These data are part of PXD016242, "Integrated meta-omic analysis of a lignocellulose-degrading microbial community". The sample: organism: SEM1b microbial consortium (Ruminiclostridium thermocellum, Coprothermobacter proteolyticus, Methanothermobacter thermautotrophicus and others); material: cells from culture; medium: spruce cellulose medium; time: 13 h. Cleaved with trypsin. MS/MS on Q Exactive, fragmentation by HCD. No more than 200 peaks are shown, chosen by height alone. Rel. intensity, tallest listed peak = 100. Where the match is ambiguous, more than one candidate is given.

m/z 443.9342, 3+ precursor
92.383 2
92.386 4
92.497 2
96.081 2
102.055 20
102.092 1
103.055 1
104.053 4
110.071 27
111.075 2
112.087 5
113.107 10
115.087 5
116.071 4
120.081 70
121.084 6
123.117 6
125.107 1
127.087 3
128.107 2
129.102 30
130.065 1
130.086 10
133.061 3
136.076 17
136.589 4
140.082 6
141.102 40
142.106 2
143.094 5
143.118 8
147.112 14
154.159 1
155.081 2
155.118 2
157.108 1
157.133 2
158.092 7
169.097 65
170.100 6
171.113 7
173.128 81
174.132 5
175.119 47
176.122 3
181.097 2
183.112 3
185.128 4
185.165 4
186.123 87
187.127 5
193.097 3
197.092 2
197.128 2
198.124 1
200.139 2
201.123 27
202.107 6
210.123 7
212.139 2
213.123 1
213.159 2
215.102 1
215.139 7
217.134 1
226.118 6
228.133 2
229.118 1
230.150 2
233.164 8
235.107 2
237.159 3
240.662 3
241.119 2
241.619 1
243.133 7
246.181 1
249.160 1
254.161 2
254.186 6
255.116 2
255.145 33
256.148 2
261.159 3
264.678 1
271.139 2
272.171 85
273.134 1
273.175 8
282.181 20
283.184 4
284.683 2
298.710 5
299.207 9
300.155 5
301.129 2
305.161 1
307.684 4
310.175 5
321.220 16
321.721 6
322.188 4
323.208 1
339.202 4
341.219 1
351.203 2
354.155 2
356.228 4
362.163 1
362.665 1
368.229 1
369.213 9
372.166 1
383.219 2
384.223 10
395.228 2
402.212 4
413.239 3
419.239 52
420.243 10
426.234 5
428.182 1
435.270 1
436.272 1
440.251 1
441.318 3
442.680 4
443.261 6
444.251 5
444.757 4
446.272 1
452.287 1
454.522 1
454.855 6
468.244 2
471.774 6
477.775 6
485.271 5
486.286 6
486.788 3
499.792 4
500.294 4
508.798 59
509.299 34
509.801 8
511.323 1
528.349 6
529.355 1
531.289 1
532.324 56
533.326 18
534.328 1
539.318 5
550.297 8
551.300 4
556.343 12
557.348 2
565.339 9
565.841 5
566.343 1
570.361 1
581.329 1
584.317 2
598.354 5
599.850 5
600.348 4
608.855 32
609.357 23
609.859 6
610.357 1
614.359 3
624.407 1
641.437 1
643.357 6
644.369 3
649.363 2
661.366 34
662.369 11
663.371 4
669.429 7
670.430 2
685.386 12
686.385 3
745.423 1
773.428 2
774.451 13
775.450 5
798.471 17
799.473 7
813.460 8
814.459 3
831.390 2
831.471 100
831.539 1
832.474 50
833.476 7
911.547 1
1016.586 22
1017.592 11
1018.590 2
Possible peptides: {"ISLK[Carbamidomethyl]GLELFPR": "90%"}
Mods: carbamidomethylation on K4
Formula: C62H104N16O16
Precursor mass error: -0.6 ppm
Intensity explained: 64%
Backbone bonds with an ion: 10 of 10
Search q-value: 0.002
Observed mass: 1328.781 Da
Order taken from the database: none
Peak labels: 175.119 [y1+], 272.171 [y2+], 136.589 [y2++], 419.239 [y3+], 210.123 [y3++], 532.324 [y4+], 661.366 [y5+], 774.451 [y6+], 831.471 [y7+], 1016.586 [y8+], 508.798 [y8++], 565.339 [y9++], 608.855 [y10++], 201.123 [b2+], 556.343 [b5+], 669.429 [b6+], 798.471 [b7+], 911.547 [b8+], 157.108 [y1-H2O+], 158.092 [y1-NH3+], 254.161 [y2-H2O+], 255.145 [y2-NH3+], 402.212 [y3-NH3+], 643.357 [y5-H2O+], 813.460 [y7-H2O+], 499.792 [y8-H2O++], 599.850 [y10-H2O++], 183.112 [b2-H2O+], 539.318 [b5-NH3+], 173.128 [a2+], 528.349 [a5+], 641.437 [a6+], 143.118 [internal GL-CO], 171.113 [internal GL], 215.139 [internal LE-CO], 233.164 [internal LF-CO], 243.133 [internal LE], 261.159 [internal LF], 299.207 [internal LK[Carbamidomethyl]], 300.155 [internal GLE], 356.228 [internal LK[Carbamidomethyl]G], 413.239 [internal GLEL], 443.261 [internal SLK[Carbamidomethyl]G], 485.271 [internal K[Carbamidomethyl]GLE], 102.055 [imm. E], 112.087 [imm. R-NH3], 120.081 [imm. F], 121.084 [imm. F isotope], 174.132 [a2+ isotope], 176.122 [y1+ isotope], 256.148 [y2-NH3+ isotope], 273.175 [y2+ isotope], 420.243 [y3+ isotope], 500.294 [y8-H2O++ isotope], 509.299 [y8++ isotope], 509.801 [y8++ 2nd isotope], 529.355 [a5+ isotope], 533.326 [y4+ isotope], 534.328 [y4+ 2nd isotope], 557.348 [b5+ isotope], 565.841 [y9++ isotope], 566.343 [y9++ 2nd isotope], 600.348 [y10-H2O++ isotope], 609.357 [y10++ isotope], 609.859 [y10++ 2nd isotope], 610.357 [y10++ 3rd isotope], 662.369 [y5+ isotope], 663.371 [y5+ 2nd isotope], 670.430 [b6+ isotope], 775.450 [y6+ isotope], 799.473 [b7+ isotope], 814.459 [y7-H2O+ isotope], 832.474 [y7+ isotope], 833.476 [y7+ 2nd isotope], 1017.592 [y8+ isotope], 1018.590 [y8+ 2nd isotope]